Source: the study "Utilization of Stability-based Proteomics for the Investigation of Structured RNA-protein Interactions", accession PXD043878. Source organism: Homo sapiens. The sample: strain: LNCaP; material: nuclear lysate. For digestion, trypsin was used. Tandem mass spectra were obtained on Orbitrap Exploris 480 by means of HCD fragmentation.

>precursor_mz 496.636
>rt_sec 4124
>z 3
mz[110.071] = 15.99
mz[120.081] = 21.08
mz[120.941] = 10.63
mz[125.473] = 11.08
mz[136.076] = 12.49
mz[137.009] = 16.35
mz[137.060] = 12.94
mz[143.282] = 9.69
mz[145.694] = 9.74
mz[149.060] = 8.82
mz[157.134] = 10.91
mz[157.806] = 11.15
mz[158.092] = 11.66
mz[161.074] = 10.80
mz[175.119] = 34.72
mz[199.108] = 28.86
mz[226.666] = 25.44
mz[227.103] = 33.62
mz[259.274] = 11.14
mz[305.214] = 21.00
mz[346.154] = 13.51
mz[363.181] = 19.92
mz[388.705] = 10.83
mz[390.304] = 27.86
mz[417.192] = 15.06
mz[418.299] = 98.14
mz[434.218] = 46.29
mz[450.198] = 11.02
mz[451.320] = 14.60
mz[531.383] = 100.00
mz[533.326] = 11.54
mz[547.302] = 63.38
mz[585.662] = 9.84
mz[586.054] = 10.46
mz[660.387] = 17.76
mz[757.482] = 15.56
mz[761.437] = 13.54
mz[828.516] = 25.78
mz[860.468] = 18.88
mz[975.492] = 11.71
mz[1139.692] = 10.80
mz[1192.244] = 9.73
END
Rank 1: [TMTpro]-LIPEALLAGMR
Probability: 99%
Mods: a TMTpro tag on the N-terminus
Calculated mass: 1486.8866 Da
Intensity explained: 65%
Bonds covered: 9 of 10
Organism: Homo sapiens
Ions assigned:
158.09,y1-NH3
175.12,y1
199.11,internal-PE-CO
227.10,internal-PE
305.21,tag ion
346.15,y3-NH3
363.18,y3
390.30,a1
417.19,y4-NH3
418.30,b1
434.22,y4
531.38,b2
547.30,y5
660.39,y6
757.48,b4
828.52,b5
860.47,y8